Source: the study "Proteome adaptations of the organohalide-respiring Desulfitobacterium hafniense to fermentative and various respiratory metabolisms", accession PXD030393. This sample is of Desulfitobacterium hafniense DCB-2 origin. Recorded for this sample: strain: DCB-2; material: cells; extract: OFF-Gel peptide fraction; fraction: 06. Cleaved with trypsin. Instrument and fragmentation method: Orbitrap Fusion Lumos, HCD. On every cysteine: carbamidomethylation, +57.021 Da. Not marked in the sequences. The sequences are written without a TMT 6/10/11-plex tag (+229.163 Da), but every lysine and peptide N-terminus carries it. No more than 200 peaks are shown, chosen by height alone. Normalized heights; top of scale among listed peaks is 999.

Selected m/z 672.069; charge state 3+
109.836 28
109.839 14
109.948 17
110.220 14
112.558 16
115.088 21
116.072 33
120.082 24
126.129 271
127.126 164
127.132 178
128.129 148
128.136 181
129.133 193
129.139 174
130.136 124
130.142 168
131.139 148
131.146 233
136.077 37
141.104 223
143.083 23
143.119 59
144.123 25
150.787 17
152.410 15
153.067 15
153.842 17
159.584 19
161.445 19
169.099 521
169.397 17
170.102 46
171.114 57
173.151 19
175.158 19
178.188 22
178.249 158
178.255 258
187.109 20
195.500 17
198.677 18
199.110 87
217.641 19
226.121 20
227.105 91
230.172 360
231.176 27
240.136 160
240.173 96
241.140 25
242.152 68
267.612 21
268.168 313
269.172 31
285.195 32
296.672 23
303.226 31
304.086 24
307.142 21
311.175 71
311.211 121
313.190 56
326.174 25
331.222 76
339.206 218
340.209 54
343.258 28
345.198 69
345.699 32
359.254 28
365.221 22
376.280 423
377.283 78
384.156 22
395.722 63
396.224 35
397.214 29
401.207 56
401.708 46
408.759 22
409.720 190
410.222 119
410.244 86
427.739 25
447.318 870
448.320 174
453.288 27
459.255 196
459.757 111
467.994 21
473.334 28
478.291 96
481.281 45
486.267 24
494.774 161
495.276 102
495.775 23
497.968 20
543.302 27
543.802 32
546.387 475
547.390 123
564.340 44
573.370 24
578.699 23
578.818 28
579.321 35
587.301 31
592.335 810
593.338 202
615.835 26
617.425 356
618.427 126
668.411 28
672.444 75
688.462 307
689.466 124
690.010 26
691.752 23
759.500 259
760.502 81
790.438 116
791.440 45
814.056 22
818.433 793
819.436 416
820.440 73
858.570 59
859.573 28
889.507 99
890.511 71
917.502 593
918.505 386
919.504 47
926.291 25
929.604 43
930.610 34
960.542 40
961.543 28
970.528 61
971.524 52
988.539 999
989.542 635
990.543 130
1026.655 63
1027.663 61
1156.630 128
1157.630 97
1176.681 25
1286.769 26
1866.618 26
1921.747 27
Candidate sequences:
* TFNPEVAPAVAAAVAK [99%]
Modifications: only the fixed ones; Calculated monoisotopic mass: 2013.1665 Da; Matched intensity: 82%; Backbone bonds with an ion: 14 of 15; From protein: Malate dehydrogenase (Oxaloacetate-decarboxylating) (NADP(+)) (Dhaf_3085, B8G047); Position in protein: 373-388; Species: Desulfitobacterium hafniense; Specificity: one end was not made by the enzyme; Order taken from the database: P4-E5
Peak identities:
* 376.280 = y1
* 447.318 = y2
* 546.387 = y3
* 617.425 = y4
* 688.462 = y5
* 759.500 = y6
* 858.570 = y7
* 929.604 = y8
* 1026.655 = y9
* 331.222 = b1
* 478.291 = b2
* 592.335 = b3
* 818.433 = b5
* 917.502 = b6
* 988.539 = b7
* 1156.630 = b9
* 359.254 = y1-NH3
* 970.528 = b7-H2O
* 303.226 = a1
* 564.340 = a3
* 790.438 = a5
* 889.507 = a6
* 960.542 = a7
* 115.088 = AA-CO internal
* 141.104 = AP-CO internal
* 143.083 = AA internal
* 143.119 = VA-CO internal
* 169.099 = AP internal
* 171.114 = VA internal
* 199.110 = PE-CO internal
* 227.105 = PE internal
* 240.136 = APA internal
* 242.152 = AVA internal
* 268.168 = VAP internal
* 313.190 = AVAA internal
* 326.174 = PEV internal
* 339.206 = VAPA internal
* 397.214 = PEVA internal
* 410.244 = PAVAA internal
* 481.281 = PAVAAA internal
* 120.082 = imm. F
* 230.172 = cleaved tag
* 126.129 = tag reporter
* 127.126 = tag reporter
* 127.132 = tag reporter
* 128.129 = tag reporter
* 128.136 = tag reporter
* 129.133 = tag reporter
* 129.139 = tag reporter
* 130.136 = tag reporter
* 130.142 = tag reporter
* 131.139 = tag reporter
* 131.146 = tag reporter
* 170.102 = AP internal isotope
* 231.176 = cleaved tag isotope
* 241.140 = APA internal isotope
* 269.172 = VAP internal isotope
* 340.209 = VAPA internal isotope
* 377.283 = y1 isotope
* 448.320 = y2 isotope
* 547.390 = y3 isotope
* 593.338 = b3 isotope
* 618.427 = y4 isotope
* 689.466 = y5 isotope
* 760.502 = y6 isotope
* 791.440 = a5 isotope
* 819.436 = b5 isotope
* 820.440 = b5 2nd isotope
* 859.573 = y7 isotope
* 890.511 = a6 isotope
* 918.505 = b6 isotope
* 919.504 = b6 2nd isotope
* 930.610 = y8 isotope
* 961.543 = a7 isotope
* 971.524 = b7-H2O isotope
* 989.542 = b7 isotope
* 990.543 = b7 2nd isotope
* 1027.663 = y9 isotope
* 1157.630 = b9 isotope